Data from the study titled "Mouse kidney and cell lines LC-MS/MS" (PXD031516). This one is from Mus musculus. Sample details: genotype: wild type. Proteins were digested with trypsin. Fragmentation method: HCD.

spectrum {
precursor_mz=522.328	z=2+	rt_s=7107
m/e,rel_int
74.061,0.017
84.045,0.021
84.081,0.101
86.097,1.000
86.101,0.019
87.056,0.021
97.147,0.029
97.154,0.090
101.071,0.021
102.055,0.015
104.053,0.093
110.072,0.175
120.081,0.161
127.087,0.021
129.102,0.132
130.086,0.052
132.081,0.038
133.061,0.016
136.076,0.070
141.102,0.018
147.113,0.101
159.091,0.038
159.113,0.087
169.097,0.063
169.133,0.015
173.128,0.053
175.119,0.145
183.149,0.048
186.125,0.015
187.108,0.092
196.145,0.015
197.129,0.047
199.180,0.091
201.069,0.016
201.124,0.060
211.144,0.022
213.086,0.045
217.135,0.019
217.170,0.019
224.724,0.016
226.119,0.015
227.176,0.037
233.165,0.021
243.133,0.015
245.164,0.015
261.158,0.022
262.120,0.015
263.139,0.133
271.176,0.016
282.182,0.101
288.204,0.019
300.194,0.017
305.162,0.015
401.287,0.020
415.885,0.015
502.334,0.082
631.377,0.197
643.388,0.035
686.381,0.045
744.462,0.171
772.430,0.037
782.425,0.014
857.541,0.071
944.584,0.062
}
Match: VSLLETLLR (99%)
Modifications: none; Calculated mass: 1042.6386 Da; Intensity explained: 57%; Source protein: Centrosome-associated protein CEP250 (Cep250, Q60952); Protein's organism: Mus musculus
What each peak is: 86.097 = immonium L/I; 631.377 = y5; 744.462 = y6; 175.119 = y1; 282.182 = b3-H2O; 187.108 = b2; 199.180 = LL-CO internal; 159.113 = a2; 502.334 = y4; 857.541 = y7; 169.097 = b2-H2O; 944.584 = y8; 201.124 = SL internal; 173.128 = SL-CO internal; 227.176 = LL internal; 84.045 = immonium E-H2O; 401.287 = y3; 288.204 = y2; 74.061 = immonium T; 300.194 = b3; 271.176 = y2-NH3; 102.055 = immonium E; 243.133 = LE internal